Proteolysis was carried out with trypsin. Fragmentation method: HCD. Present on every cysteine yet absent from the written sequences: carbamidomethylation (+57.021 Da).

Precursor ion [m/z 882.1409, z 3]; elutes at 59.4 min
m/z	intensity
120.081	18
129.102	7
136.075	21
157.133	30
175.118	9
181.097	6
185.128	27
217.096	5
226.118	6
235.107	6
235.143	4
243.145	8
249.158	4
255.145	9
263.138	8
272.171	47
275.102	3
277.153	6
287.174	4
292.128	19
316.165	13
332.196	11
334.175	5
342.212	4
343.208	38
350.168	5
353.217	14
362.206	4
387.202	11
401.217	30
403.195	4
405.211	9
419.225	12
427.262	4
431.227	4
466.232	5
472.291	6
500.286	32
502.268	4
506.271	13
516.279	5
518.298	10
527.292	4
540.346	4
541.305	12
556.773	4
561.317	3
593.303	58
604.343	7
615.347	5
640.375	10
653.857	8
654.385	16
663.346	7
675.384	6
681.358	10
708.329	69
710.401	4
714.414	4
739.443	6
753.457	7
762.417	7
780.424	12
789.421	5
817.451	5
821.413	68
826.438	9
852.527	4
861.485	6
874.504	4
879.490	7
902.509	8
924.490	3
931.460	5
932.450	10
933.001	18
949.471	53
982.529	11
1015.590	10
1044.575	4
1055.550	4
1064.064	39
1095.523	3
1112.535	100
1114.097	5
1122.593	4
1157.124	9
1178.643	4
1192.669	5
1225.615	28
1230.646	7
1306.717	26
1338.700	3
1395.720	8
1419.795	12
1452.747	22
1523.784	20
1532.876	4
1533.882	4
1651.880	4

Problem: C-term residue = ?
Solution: Arginine, R.

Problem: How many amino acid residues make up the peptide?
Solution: Residue count: 24.

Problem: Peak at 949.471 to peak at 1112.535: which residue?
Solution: The gap is 163.064, which matches tyrosine (Y), residue mass 163.063.

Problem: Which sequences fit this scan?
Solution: AIFSVYVVNKAGGLIYQLDSYAPR
Match confidence: firm
Other candidates: none

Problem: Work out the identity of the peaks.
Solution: immonium F at 120.081 | immonium Y at 136.075 | a2+ at 157.133 | y1+ at 175.118 | b2+ at 185.128 | internal FS-H2O at 217.096 | internal FS at 235.107 | internal VY-CO at 235.143 | internal NK at 243.145 | internal IY-CO at 249.158 | y2-NH3+ at 255.145 | internal VY at 263.138 | y2+ at 272.171 | internal IY at 277.153 | internal YQ at 292.128 | internal FSV-H2O at 316.165 | b3+ at 332.196 | internal FSV at 334.175 | internal VNK at 342.212 | y3+ at 343.208 | internal SVY at 350.168 | internal VYV at 362.206 | b4-H2O+ at 401.217 | internal IYQ at 405.211 | b4+ at 419.225 | y8-H2O++ at 466.232 | b5-H2O+ at 500.286 | y4+ at 506.271 | b5+ at 518.298 | y9++ at 556.773 | b10++ at 561.317 | y5+ at 593.303 | b13++ at 653.857 | b6-H2O+ at 663.346 | b6+ at 681.358 | y6+ at 708.329 | b14++ at 710.401 | b7-H2O+ at 762.417 | b7+ at 780.424 | y7+ at 821.413 | y15++ at 826.438 | b8-H2O+ at 861.485 | b8+ at 879.490 | y17-NH3++ at 924.490 | y8-H2O+ at 931.460 | y8-NH3+ at 932.450 | y17++ at 933.001 | y8+ at 949.471 | y18++ at 982.529 | y19-NH3++ at 1055.550 | y19++ at 1064.064 | y9+ at 1112.535 | y21++ at 1157.124 | b11+ at 1192.669 | y10+ at 1225.615 | y22++ at 1230.646 | b13+ at 1306.717 | y11+ at 1338.700 | y12+ at 1395.720 | b14+ at 1419.795 | y13+ at 1452.747 | y14+ at 1523.784 | b15+ at 1532.876 | b15+ 13C at 1533.882 | y15+ at 1651.880

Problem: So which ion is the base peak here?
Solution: Ion y9+ is the peak at m/z 1112.535: the last 9 residues (YQLDSYAPR), charge 1+.